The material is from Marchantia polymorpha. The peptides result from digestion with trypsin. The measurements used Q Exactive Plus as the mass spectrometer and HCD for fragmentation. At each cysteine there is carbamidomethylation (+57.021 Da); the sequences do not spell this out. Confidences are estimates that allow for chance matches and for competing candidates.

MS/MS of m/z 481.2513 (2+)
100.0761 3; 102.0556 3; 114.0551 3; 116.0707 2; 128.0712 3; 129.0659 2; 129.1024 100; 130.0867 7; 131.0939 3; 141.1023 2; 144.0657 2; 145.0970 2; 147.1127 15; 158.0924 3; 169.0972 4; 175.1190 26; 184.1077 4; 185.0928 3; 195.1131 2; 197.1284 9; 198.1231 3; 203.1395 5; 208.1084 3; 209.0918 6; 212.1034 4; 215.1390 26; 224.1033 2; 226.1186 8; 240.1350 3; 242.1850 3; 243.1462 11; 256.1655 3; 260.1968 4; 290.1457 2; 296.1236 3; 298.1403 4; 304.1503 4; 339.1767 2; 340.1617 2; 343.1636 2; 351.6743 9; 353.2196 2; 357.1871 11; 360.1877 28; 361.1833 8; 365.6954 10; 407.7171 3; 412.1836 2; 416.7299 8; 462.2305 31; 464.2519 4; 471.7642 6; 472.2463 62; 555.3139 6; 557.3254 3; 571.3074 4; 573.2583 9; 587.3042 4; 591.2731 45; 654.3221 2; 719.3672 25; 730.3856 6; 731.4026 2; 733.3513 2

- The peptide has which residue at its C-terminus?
  It is arginine (R).

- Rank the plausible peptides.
  ELKETADR (prob. 0.99)

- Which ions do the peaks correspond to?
  a1 = 102.06; y1-NH3 = 158.09; y1 = 175.12; a2 = 215.14; int(LK) = 242.19; y2 = 290.15; y6-NH3²⁺ = 351.67; b3-H2O = 353.22; y6²⁺ = 360.19; y3 = 361.18; y7²⁺ = 416.73; y4 = 462.23; prec-H2O²⁺ = 472.25; y5-H2O = 573.26; y5 = 591.27; y6 = 719.37

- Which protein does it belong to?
  Uncharacterized protein (AXG93_3256s1110, A0A176VM78), residues 606 to 613; number of other genes with the same peptide: 1.

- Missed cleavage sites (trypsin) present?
  Total missed: 1 (after K3).

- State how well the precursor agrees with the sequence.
  Error in ppm: +0.4 (calculated m/z 481.2511).

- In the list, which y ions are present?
  y1, y2, y3, y4, y5, y6 and y7.